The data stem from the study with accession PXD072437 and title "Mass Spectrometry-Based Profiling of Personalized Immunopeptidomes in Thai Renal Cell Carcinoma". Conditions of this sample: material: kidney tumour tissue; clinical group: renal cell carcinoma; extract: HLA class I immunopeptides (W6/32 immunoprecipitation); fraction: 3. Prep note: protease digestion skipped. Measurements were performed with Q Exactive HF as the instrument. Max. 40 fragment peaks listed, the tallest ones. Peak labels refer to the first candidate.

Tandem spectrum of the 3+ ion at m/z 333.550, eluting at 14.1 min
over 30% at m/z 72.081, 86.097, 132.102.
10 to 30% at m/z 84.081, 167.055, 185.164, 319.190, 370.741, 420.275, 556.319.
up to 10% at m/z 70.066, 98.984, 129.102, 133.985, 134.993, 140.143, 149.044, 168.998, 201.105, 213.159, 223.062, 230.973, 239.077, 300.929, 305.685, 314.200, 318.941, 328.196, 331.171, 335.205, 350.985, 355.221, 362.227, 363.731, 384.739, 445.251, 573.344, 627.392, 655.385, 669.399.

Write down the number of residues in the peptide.
9 amino acid residues.

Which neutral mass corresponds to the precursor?
That works out to 997.628 Da: (m/z − 1.00728) × 3.

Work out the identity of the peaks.
P immonium 70.066; V immonium 72.081; K-NH3 immonium 84.081; L/I immonium 86.097; y1 132.102; y2-H2O 213.159; b6-H2O++ 319.190; b6++ 328.196; b3 331.171; b7++ 384.739; b5 556.319; a6 627.392; b6 655.385

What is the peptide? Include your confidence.
SRSPKVLVL, probability 0.99

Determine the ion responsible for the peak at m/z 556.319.
m/z 556.319 is identified as b5, representing the first 5 residues (SRSPK), charge 1+.

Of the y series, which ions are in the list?
y1.

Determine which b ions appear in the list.
b3, b5, b6 and b7.

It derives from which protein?
ATP-dependent RNA helicase DDX50 (DDX50, Q9BQ39), residues 209 to 217.